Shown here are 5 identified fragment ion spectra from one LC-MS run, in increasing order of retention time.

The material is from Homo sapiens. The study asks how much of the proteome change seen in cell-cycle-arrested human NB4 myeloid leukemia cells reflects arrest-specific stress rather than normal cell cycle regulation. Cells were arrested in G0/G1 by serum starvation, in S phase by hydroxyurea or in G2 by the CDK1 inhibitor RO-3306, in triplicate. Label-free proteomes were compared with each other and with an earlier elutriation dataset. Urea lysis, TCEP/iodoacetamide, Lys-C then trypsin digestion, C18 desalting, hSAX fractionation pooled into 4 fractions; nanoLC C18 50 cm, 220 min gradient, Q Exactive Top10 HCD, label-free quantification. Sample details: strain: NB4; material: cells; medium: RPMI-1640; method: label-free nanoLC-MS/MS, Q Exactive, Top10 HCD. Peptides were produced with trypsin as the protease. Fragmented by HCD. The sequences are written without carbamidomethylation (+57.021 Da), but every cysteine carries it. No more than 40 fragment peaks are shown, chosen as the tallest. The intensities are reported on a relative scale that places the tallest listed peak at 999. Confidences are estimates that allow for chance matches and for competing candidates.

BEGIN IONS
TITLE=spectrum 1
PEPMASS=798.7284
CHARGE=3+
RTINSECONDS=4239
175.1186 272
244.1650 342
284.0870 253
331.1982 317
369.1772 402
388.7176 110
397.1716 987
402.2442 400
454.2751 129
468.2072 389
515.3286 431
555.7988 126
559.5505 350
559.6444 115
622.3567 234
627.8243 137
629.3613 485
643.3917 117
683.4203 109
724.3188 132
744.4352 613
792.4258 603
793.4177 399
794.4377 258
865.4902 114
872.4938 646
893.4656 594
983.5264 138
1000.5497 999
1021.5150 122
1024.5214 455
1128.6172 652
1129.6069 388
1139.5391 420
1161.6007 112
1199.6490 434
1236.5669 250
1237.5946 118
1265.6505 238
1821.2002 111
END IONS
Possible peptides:
1) IPGSPAVTAASSNTDMTYGGLASPK selected as M+1 (prob. 90%)
Matched intensity: 33%
Observed mass: 2393.163 Da (M+1 peak)
Ion assignments: y2 244.1650; y3 331.1982; y5 515.3286; y7 629.3613; y8 792.4258; y9 893.4656; y10 1024.5214; y11 1139.5391; b7 622.3567; b9 794.4377; b10 865.4902; b12-H2O 1021.5150; b14-NH3 1237.5946

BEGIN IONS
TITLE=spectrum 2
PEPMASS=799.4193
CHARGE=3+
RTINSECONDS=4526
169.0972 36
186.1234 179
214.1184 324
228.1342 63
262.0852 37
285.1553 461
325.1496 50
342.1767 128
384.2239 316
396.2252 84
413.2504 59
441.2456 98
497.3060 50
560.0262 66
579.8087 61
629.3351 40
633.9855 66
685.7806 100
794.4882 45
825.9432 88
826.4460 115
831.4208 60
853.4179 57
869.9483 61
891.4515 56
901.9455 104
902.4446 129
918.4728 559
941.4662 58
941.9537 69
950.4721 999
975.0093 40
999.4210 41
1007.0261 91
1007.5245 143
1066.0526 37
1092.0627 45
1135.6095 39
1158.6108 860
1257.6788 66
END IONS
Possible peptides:
1) NVAVIPPGTGM[Oxidation]AHQINLEYLSR (prob. 90%)
Matched intensity: 59%
Observed mass: 2395.236 Da
Ion assignments: y9 1135.6095; y15++ 853.4179; y16++ 901.9455; y17++ 950.4721; y20++ 1092.0627; b2 214.1184; b3 285.1553; b4 384.2239; b5 497.3060; y16-CH4SO++ 869.9483; y17-CH4SO++ 918.4728; y17-H2O++ 941.4662; y17-NH3++ 941.9537; a2 186.1234; internal-IN 228.1342; y16++ isotope 902.4446

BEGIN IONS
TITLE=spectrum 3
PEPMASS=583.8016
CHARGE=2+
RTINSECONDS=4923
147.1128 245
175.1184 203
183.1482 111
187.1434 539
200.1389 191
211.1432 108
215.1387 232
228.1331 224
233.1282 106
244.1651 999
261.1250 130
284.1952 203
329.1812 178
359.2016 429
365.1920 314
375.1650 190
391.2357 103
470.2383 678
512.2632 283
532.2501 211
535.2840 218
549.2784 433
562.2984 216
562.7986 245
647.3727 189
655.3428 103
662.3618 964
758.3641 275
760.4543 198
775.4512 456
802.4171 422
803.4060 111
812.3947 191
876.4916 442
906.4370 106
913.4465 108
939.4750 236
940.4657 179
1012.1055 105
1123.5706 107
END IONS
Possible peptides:
1) [Carbamyl]-ALHFYTFPK (prob. 99%)
Matched intensity: 37%
Observed mass: 1165.589 Da
Ion assignments: y1 147.1128; y2 244.1651; y3 391.2357; y5 655.3428; y6 802.4171; y7 939.4750; y7++ 470.2383; b2 228.1331; b3 365.1920; b4 512.2632; b6-H2O 758.3641; a2 200.1389

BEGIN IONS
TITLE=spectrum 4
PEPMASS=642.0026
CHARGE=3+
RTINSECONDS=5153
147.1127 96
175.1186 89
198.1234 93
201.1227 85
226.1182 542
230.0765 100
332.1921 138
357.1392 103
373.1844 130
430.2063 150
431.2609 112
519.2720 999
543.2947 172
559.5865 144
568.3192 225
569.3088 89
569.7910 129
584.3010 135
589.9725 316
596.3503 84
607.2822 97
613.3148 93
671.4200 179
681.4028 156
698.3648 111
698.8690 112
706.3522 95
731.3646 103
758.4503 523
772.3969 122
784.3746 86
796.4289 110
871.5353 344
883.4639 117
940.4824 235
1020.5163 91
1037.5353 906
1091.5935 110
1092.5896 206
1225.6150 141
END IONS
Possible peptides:
1) [Carbamyl]-LPQFGISTPGSDLHVNAK (prob. 99%)
Matched intensity: 69%
Observed mass: 1922.986 Da
Ion assignments: y1 147.1127; y3 332.1921; y4 431.2609; y5 568.3192; y6 681.4028; y7 796.4289; y8 883.4639; y9 940.4824; y10 1037.5353; y10++ 519.2720; y11++ 569.7910; y12 1225.6150; y12++ 613.3148; y14++ 698.3648; y17+++ 589.9725; y2-NH3 201.1227; y10-NH3 1020.5163; internal-PQ-CO 198.1234; internal-PQ 226.1182; internal-PGSD 357.1392; internal-PQF 373.1844; internal-PQFG 430.2063; internal-PQFGI 543.2947; internal-PGSDLH 607.2822; y14++ isotope 698.8690

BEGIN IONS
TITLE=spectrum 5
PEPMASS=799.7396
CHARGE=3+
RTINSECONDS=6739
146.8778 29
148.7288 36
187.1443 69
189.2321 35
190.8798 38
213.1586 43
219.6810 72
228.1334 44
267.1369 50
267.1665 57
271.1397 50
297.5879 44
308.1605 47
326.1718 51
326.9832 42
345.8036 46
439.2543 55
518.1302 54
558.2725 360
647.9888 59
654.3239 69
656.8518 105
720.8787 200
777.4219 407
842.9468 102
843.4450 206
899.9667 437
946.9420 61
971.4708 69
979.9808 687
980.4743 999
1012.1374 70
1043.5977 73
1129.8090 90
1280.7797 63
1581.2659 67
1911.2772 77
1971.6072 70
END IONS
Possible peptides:
1) [Gln->pyro-Glu]-QLTICNMLQGATELVAEPNRR (prob. 90%)
Matched intensity: 68%
Observed mass: 2396.197 Da
Ion assignments: y12++ 656.8518; y13++ 720.8787; y14++ 777.4219; y15++ 842.9468; y16++ 899.9667; y17++ 979.9808; b3 326.1718; b4 439.2543; y5-NH3 654.3239; y17-NH3++ 971.4708; b3-H2O 308.1605; internal-LV 213.1586; y15++ isotope 843.4450; y17++ isotope 980.4743